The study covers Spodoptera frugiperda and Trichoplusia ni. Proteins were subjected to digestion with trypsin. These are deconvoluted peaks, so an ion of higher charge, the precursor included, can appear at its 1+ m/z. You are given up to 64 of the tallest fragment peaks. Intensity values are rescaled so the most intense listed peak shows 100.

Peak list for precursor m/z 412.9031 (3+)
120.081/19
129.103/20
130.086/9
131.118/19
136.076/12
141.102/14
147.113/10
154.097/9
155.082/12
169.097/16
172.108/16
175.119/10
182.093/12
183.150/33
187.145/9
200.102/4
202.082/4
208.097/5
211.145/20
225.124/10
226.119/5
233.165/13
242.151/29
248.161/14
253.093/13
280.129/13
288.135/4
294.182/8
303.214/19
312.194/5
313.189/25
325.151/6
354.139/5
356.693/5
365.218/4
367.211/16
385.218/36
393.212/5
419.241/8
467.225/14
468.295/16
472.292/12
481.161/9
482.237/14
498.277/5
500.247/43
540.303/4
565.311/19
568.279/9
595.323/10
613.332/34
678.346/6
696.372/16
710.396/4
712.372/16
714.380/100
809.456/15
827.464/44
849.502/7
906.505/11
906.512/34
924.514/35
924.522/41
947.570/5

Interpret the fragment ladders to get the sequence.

The precursor sits at m/z 412.9031 with charge 3+, so the neutral mass is 1235.687 Da.

The y ions, taken from the C-terminus, build up from water plus a proton (19.018):
y1 147.113: +128.095 = K
y2 248.161: +101.048 = T
y3 385.218: +137.057 = H
y4 500.247: +115.029 = D
y5 613.332: +113.085 = L/I
y6 714.380: +101.048 = T
y7 827.464: +113.084 = L/I
y8 924.514: +97.050 = P
Going from the last y ion to the whole peptide (MH+): 312.18 = residues left unassigned

In the b series, reading runs from the N-terminus and begins at a proton (1.007):
b2 242.151: +241.144 = possibly L/I + Q (order not shown)
b3 313.189: +71.038 = A

These singly charged ions give only part of the sequence: (241.144 Da)APLTLDHTK. Any L could be I.

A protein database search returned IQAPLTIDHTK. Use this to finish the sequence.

241.144 = IQ (calculated 241.143)
Whole peptide: calculated 1235.687 Da, measured 1235.687.

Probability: 0.99
Fragment assignments: 147.113 (y1), 248.161 (y2), 385.218 (y3), 500.247 (y4), 613.332 (y5), 714.380 (y6), 827.464 (y7), 924.514 (y8), 498.277 (y9++), 242.151 (b2), 313.189 (b3), 129.103 (y1-H2O), 130.086 (y1-NH3), 367.211 (y3-H2O), 482.237 (y4-H2O), 595.323 (y5-H2O), 696.372 (y6-H2O), 809.456 (y7-H2O), 906.505 (y8-H2O), 225.124 (b2-NH3), 393.212 (b4-NH3), 141.102 (int AP-CO), 169.097 (int AP), 172.108 (int QA-CO), 183.150 (int PL-CO), 200.102 (int QA), 211.145 (int PL), 253.093 (int DH), 294.182 (int PLT-H2O), 312.194 (int PLT), 354.139 (int DHT), 467.225 (int TIDH), 540.303 (int PLTID)